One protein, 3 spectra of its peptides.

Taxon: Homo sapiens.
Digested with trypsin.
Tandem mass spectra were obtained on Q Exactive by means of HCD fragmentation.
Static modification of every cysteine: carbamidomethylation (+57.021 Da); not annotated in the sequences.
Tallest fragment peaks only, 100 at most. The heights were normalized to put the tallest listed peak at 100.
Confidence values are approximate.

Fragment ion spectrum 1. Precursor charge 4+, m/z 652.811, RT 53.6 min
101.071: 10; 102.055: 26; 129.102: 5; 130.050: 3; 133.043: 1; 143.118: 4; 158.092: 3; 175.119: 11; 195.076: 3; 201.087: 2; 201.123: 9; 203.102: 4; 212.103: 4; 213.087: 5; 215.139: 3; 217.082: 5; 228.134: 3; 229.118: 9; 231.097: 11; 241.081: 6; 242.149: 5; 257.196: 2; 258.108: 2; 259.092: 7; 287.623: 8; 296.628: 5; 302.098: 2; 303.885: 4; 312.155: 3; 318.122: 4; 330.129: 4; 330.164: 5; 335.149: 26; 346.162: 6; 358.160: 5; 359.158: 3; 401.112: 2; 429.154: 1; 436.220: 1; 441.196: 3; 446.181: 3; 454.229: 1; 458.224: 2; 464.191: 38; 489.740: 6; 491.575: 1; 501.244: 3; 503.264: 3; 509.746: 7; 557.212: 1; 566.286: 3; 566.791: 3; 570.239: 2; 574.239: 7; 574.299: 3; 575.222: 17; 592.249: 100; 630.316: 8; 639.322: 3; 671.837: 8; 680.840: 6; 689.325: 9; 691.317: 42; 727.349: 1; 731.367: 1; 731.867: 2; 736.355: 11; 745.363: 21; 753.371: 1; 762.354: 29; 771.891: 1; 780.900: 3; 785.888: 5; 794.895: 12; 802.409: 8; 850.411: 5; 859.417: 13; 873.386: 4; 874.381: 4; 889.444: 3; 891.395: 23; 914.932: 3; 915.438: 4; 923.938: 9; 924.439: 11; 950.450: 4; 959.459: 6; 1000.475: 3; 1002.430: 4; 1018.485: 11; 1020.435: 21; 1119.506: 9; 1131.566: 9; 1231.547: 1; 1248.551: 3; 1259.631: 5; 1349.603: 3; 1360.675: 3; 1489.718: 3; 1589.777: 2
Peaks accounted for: {"175.119": "y1 +R", "335.149": "y2 +C", "464.191": "y3 +E", "592.249": "y4 +Q", "296.628": "y4++", "691.317": "y5 +V", "346.162": "y5++", "762.354": "y6 +A", "891.395": "y7 +E", "1020.435": "y8 +E", "1119.506": "y9 +V", "1248.551": "y10 +E", "1349.603": "y11 +T", "257.196": "b2 +KK", "129.102": "b2++", "503.264": "b4 +MD", "574.299": "b5 +A", "689.325": "b6 +D", "802.409": "b7 +L", "889.444": "b8 +S", "1018.485": "b9 +Q(deam)", "509.746": "b9++", "1131.566": "b10 +L", "566.286": "b10++", "1259.631": "b11 +Q", "630.316": "b11++", "1360.675": "b12 +T", "680.840": "b12++", "454.229": "b12+++", "1489.718": "b13 +E", "745.363": "b13++", "794.895": "b14++ +V", "859.417": "b15++ +E", "923.938": "b16++ +E", "959.459": "b17++ +A", "158.092": "y1-NH3", "318.122": "y2-NH3", "446.181": "y3-H2O", "574.239": "y4-H2O", "575.222": "y4-NH3", "287.623": "y4-H2O++", "873.386": "y7-H2O", "1002.430": "y8-H2O", "436.220": "b8-H2O++", "1000.475": "b9-H2O", "671.837": "b12-H2O++", "736.355": "b13-H2O++", "785.888": "b14-H2O++", "850.411": "b15-H2O++", "914.932": "b16-H2O++", "950.450": "b17-H2O++", "201.087": "int. EA", "201.123": "int. LS", "203.102": "int. TE-CO", "213.087": "int. TE-H2O", "217.082": "int. SQ(deam)", "228.134": "int. VQ", "229.118": "int. DL", "231.097": "int. TE", "241.081": "int. EE-H2O", "242.149": "int. LQ", "258.108": "int. QE", "259.092": "int. EE", "302.098": "int. DAD", "312.155": "int. LSQ(deam)-H2O", "330.129": "int. EEA", "330.164": "int. LSQ(deam)", "358.160": "int. EVE", "359.158": "int. QTE", "458.224": "int. SQ(deam)LQ", "101.071": "imm. Q", "102.055": "imm. E", "133.043": "imm. C(cam)", "566.791": "b10++ isotope", "915.438": "b16-H2O++ isotope", "924.439": "b16++ isotope"}
Match: KKMDADLSQ(deam)LQTEVEEAVQECR - 99%

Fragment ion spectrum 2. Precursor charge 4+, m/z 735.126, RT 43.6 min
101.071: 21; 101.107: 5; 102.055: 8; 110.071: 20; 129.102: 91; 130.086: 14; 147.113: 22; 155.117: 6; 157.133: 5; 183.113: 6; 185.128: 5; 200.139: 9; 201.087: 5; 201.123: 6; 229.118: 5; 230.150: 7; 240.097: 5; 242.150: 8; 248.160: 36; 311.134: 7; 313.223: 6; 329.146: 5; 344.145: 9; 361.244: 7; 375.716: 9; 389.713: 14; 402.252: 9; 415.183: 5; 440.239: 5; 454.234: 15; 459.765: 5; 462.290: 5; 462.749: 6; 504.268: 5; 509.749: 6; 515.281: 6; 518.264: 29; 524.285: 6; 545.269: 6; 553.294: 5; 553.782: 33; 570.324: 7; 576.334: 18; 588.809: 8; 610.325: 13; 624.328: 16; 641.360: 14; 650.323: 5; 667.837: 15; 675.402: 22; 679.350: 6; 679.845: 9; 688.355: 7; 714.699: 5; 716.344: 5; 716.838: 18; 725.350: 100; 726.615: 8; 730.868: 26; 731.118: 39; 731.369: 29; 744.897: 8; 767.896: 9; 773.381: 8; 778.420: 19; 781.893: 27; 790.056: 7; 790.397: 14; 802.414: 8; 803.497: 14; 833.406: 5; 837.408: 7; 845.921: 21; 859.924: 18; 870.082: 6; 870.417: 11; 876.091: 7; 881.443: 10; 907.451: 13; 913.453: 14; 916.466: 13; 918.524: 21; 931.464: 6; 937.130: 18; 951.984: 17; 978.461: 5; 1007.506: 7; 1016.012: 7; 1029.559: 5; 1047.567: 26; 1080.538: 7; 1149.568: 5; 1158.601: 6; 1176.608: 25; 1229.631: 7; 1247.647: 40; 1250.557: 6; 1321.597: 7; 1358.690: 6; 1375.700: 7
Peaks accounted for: {"147.113": "y1 +K", "248.160": "y2 +T", "361.244": "y3 +L", "462.290": "y4 +T", "576.334": "y5 +N", "675.402": "y6 +V", "803.497": "y7 +K", "402.252": "y7++", "918.524": "y8 +D", "459.765": "y8++", "1047.567": "y9 +E", "524.285": "y9++", "1176.608": "y10 +E", "588.809": "y10++", "1247.647": "y11 +A", "624.328": "y11++", "1375.700": "y12 +Q", "688.355": "y12++", "744.897": "y13++ +L", "802.414": "y14++ +D", "859.924": "y15++ +D", "916.466": "y16++ +L", "951.984": "y17++ +A", "1016.012": "y18++ +Q", "1080.538": "y19++ +Q(deam)", "790.056": "y21+++ +AH", "913.453": "y24+++ +LQE", "937.130": "y25+++ +A", "200.139": "b2 +KA", "313.223": "b3 +L", "570.324": "b5 +QE", "641.360": "b6 +A", "778.420": "b7 +H", "389.713": "b7++", "454.234": "b8++ +Q(deam)", "518.264": "b9++ +Q", "553.782": "b10++ +A", "610.325": "b11++ +L", "667.837": "b12++ +D", "725.350": "b13++ +D", "781.893": "b14++ +L", "845.921": "b15++ +Q", "881.443": "b16++ +A", "129.102": "y1-H2O", "130.086": "y1-NH3", "230.150": "y2-H2O", "1029.559": "y9-H2O", "515.281": "y9-H2O++", "1158.601": "y10-H2O", "1229.631": "y11-H2O", "679.350": "y12-H2O++", "679.845": "y12-NH3++", "1007.506": "y18-NH3++", "183.113": "b2-NH3", "553.294": "b5-NH3", "509.749": "b9-NH3++", "545.269": "b10-NH3++", "716.344": "b13-H2O++", "716.838": "b13-NH3++", "773.381": "b14-NH3++", "837.408": "b15-NH3++", "101.107": "a1", "730.868": "parent-NH3++++", "157.133": "int. AL-CO", "185.128": "int. AL", "201.087": "int. EA", "201.123": "int. LD-CO", "229.118": "int. LD", "242.150": "int. LQ", "311.134": "int. QEA-H2O", "329.146": "int. QEA", "344.145": "int. LDD", "415.183": "int. ALDD", "101.071": "imm. Q", "102.055": "imm. E", "110.071": "imm. H", "731.118": "parent-NH3++++ isotope", "731.369": "parent-NH3++++ 2nd isotope", "790.397": "y21+++ isotope"}
Match: KALQEAHQ(deam)QALDDLQAEEDKVNTLTK - 98%

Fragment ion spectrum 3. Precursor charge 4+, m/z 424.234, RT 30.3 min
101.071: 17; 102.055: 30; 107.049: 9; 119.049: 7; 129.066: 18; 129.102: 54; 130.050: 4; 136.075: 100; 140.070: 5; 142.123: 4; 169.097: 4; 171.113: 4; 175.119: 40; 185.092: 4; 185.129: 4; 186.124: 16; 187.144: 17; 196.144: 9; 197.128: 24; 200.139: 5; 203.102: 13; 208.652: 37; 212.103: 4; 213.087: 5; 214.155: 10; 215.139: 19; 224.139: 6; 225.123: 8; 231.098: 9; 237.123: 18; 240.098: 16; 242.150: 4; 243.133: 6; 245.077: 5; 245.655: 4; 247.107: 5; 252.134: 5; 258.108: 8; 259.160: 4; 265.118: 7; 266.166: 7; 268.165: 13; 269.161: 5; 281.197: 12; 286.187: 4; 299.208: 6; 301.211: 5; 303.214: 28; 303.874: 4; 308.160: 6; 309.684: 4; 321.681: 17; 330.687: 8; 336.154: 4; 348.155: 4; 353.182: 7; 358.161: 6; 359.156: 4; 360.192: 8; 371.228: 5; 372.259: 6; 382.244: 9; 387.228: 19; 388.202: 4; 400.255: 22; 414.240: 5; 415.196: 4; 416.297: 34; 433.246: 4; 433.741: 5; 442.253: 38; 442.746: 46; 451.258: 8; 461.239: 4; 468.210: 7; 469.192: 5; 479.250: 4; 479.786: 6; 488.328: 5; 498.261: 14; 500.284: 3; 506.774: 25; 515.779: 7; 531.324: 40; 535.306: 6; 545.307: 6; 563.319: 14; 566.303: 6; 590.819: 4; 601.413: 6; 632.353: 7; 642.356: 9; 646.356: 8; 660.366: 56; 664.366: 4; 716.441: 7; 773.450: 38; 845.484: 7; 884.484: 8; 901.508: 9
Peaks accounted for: {"175.119": "y1 +R", "303.214": "y2 +K", "416.297": "y3 +L", "208.652": "y3++", "531.324": "y4 +D", "266.166": "y4++", "660.366": "y5 +E", "330.687": "y5++", "773.450": "y6 +L", "387.228": "y6++", "901.508": "y7 +Q", "451.258": "y7++", "515.779": "y8++ +Q(deam)", "566.303": "y9++ +T", "186.124": "b2 +GK", "299.208": "b3 +L", "400.255": "b4 +T", "563.319": "b5 +Y", "664.366": "b6 +T", "461.239": "b8++ +Q(deam)Q", "286.187": "y2-NH3", "200.139": "y3-NH3++", "642.356": "y5-H2O", "321.681": "y5-H2O++", "884.484": "y7-NH3", "442.253": "y7-H2O++", "442.746": "y7-NH3++", "506.774": "y8-H2O++", "169.097": "b2-NH3", "281.197": "b3-H2O", "382.244": "b4-H2O", "545.307": "b5-H2O", "646.356": "b6-H2O", "388.202": "b7-H2O++", "372.259": "a4", "187.144": "int. LT-CO", "197.128": "int. LT-H2O", "203.102": "int. TQ(deam)-CO", "213.087": "int. TQ(deam)-H2O", "214.155": "int. QL-CO", "215.139": "int. LT", "225.123": "int. LE-H2O", "231.098": "int. TQ(deam)", "237.123": "int. TY-CO", "242.150": "int. QL", "243.133": "int. LE", "245.077": "int. ED", "247.107": "int. TY-H2O", "258.108": "int. Q(deam)Q", "265.118": "int. TY", "358.161": "int. LED", "359.156": "int. TQ(deam)Q", "479.250": "int. LTYT", "101.071": "imm. Q", "102.055": "imm. E", "136.075": "imm. Y"}
Match: GKLTYTQ(deam)QLEDLKR - 98%

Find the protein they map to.
Myosin-7 (MYH7, P12883).